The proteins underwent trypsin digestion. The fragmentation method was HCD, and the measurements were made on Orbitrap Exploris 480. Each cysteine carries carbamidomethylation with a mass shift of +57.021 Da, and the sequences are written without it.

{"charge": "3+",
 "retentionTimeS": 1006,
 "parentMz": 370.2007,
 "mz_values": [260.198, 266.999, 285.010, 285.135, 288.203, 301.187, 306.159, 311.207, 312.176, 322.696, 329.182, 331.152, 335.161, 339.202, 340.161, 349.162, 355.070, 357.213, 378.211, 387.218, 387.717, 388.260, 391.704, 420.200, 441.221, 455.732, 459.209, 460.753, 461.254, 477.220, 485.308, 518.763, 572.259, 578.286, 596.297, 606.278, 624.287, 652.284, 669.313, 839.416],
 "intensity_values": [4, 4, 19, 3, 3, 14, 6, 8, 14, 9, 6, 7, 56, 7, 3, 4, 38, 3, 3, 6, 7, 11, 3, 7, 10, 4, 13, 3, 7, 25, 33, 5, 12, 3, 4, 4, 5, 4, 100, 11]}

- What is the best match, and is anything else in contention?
  HPNAGFPGALK
Estimated confidence: 99%

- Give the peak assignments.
  - y5, 485.308
- b5, 477.220
- b5-H2O, 459.209
- y4, 388.260
- b3-H2O, 331.152
- b4, 420.200
- internal PGAL, 339.202
- b6, 624.287
- b6-H2O, 606.278
- a6, 596.297
- b3, 349.162
- y2, 260.198
- internal PNAG, 340.161

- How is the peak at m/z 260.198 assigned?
  Ion y2 is the peak at m/z 260.198: the last 2 residues (LK), charge 1+.

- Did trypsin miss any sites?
  None present.

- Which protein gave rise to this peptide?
  Large ribosomal subunit protein uL13 (rplM, Q1DAU5), residues 82 to 92.